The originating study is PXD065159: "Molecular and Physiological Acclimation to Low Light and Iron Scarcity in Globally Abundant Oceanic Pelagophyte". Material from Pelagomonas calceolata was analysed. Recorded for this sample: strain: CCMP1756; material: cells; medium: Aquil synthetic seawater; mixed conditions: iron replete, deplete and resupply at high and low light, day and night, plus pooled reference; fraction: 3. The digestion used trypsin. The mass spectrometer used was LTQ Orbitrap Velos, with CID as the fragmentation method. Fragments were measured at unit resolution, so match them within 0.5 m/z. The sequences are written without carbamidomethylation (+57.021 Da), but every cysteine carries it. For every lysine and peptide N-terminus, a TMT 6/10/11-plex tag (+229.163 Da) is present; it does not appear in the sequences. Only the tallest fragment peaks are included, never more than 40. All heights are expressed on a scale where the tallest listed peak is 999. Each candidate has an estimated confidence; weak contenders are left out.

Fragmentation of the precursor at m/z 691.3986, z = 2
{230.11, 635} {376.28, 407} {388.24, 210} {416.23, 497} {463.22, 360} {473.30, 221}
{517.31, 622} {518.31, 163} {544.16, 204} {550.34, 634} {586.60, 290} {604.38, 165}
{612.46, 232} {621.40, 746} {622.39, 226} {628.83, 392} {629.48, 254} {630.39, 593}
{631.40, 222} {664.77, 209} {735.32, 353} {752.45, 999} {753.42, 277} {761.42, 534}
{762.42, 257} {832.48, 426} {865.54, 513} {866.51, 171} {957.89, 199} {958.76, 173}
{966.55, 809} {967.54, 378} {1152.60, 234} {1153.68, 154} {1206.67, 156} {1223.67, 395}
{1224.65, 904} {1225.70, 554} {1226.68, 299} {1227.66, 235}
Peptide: WTIMASSK
Assignment confidence: 99%
Alternative assignments: nothing close
Modified residues: only the fixed ones | Elemental formula: C57[13C]8H106N12[15N]2O16S | Calculated mass: 1380.7841 Da | Backbone bonds with an ion: 7 of 7 | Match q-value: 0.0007 | Organism: Pelagomonas calceolata | Neutral mass: 1380.783 Da | Order taken from the database: none
Assignments:
{230.11, 635} [none] {376.28, 407} [y1] {388.24, 210} [a1] {416.23, 497} [b1] {463.22, 360} [y2] {473.30, 221} [none]
{517.31, 622} [b2] {518.31, 163} [b2 M+1] {544.16, 204} [none] {550.34, 634} [y3] {586.60, 290} [none] {604.38, 165} [y4-NH3]
{612.46, 232} [b3-H2O] {621.40, 746} [y4] {622.39, 226} [y4 M+1] {628.83, 392} [none] {629.48, 254} [none] {630.39, 593} [b3]
{631.40, 222} [b3 M+1] {664.77, 209} [none] {735.32, 353} [none] {752.45, 999} [y5] {753.42, 277} [y5 M+1] {761.42, 534} [b4]
{762.42, 257} [b4 M+1] {832.48, 426} [b5] {865.54, 513} [y6] {866.51, 171} [y6 M+1] {957.89, 199} [none] {958.76, 173} [none]
{966.55, 809} [y7] {967.54, 378} [y7 M+1] {1152.60, 234} [none] {1153.68, 154} [none] {1206.67, 156} [none] {1223.67, 395} [none]
{1224.65, 904} [none] {1225.70, 554} [none] {1226.68, 299} [none] {1227.66, 235} [none]